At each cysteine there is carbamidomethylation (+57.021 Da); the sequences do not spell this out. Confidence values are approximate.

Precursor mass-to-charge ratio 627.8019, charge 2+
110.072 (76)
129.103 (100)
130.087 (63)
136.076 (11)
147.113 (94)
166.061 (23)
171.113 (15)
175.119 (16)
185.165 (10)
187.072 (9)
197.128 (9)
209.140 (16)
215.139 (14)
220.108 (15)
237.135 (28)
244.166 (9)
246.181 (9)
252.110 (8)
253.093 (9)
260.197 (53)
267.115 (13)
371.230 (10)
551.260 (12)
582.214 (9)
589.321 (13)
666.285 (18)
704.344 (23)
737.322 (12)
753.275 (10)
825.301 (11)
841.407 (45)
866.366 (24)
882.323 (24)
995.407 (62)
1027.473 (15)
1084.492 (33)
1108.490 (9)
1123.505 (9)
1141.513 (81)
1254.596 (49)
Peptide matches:
1. LGGGEHDAEELK | 0.99
Modified residues: none
Intensity explained: 78%
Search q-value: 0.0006
Measured neutral mass: 1253.589 Da
Interpreted peaks:
110.072 (76) [imm H]
129.103 (100) [y1-H2O]
130.087 (63) [y1-NH3]
136.076 (11) [?]
147.113 (94) [y1]
166.061 (23) [?]
171.113 (15) [b2]
175.119 (16) [?]
185.165 (10) [?]
187.072 (9) [internal GE]
197.128 (9) [?]
209.140 (16) [?]
215.139 (14) [?]
220.108 (15) [?]
237.135 (28) [?]
244.166 (9) [?]
246.181 (9) [?]
252.110 (8) [?]
253.093 (9) [internal HD]
260.197 (53) [y2]
267.115 (13) [?]
371.230 (10) [y3-H2O]
551.260 (12) [b6]
582.214 (9) [?]
589.321 (13) [y5]
666.285 (18) [b7]
704.344 (23) [y6]
737.322 (12) [b8]
753.275 (10) [?]
825.301 (11) [?]
841.407 (45) [y7]
866.366 (24) [b9]
882.323 (24) [?]
995.407 (62) [b10]
1027.473 (15) [y9]
1084.492 (33) [y10]
1108.490 (9) [b11]
1123.505 (9) [y11-H2O]
1141.513 (81) [y11]
1254.596 (49) [precursor]

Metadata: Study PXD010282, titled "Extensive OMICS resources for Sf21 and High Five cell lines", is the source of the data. The study's record names Spodoptera frugiperda and Trichoplusia ni. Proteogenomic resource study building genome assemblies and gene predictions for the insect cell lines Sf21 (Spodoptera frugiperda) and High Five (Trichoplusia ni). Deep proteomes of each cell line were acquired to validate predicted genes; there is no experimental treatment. Sample details: strain: Sf21; material: cells; extract: tryptic peptides, high pH reversed-phase prefractionated; method: MaxQuant Andromeda peak list, HCD FTMS. The proteins underwent trypsin digestion. Fragment peaks have been charge-reduced to 1+ wherever their charge could be determined.